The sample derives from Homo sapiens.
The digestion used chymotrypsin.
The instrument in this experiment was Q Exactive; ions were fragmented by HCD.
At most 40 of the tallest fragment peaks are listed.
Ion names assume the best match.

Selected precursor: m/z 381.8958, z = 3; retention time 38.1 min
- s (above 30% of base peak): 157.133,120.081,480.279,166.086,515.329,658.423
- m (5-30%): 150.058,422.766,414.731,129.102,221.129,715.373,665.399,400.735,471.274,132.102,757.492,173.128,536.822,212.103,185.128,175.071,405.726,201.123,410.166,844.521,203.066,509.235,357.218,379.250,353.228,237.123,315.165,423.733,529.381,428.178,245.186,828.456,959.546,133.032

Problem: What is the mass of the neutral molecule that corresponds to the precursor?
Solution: Neutral mass = 3 × (m/z − 1.00728) = 1142.666 Da.

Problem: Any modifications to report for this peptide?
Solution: No modifications to list.

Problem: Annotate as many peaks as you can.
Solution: {"y1": 132.102, "y2": 245.186, "y4": 529.381, "y5": 658.423, "y6": 757.492, "y6(2+)": 379.250, "y7": 844.521, "y7(2+)": 422.766, "y8": 959.546, "y8(2+)": 480.279, "y9(2+)": 536.822, "b2": 185.128, "y8-18(2+)": 471.274, "a2": 157.133, "DS-28 internal": 175.071, "DS internal": 203.066}

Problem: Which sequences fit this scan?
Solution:
* ALDSVERKLL: 0.99